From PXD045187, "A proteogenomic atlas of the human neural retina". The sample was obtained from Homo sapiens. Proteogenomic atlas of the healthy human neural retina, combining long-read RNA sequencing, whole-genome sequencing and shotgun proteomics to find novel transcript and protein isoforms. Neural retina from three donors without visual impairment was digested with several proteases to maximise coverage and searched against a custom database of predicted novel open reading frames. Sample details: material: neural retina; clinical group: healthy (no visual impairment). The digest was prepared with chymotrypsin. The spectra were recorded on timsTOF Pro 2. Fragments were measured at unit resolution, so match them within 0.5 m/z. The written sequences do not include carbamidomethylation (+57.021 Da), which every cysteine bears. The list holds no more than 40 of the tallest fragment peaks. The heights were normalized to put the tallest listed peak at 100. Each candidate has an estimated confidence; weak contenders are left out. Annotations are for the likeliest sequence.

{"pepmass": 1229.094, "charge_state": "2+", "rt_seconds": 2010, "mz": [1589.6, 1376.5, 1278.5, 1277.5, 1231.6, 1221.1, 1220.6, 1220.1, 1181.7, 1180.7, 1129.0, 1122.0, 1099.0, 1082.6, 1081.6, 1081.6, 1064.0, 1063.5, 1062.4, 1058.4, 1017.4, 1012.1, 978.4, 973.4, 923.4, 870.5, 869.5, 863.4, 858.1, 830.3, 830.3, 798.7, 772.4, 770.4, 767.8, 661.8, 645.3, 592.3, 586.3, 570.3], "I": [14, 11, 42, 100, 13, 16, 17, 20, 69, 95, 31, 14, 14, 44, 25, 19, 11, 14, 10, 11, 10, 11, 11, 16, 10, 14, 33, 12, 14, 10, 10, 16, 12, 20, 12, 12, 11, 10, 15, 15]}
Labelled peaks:
ion	m/z
y12	1277.5
b11	1180.7
b11 13C	1181.7
y12 13C	1278.5
b8	869.5
b10	1081.6
parent-H2O++	1220.1
b7	770.4
b8 13C	870.5
b10-H2O	1063.5
y21++	1122.0
y9	978.4
y13	1376.5
Sequence: TLQRGDVVLVVPSDSEADQDAGW
Confidence: probable, 90%
Mods: none
Share of listed intensity explained: 54%
Bond coverage: 6 of 22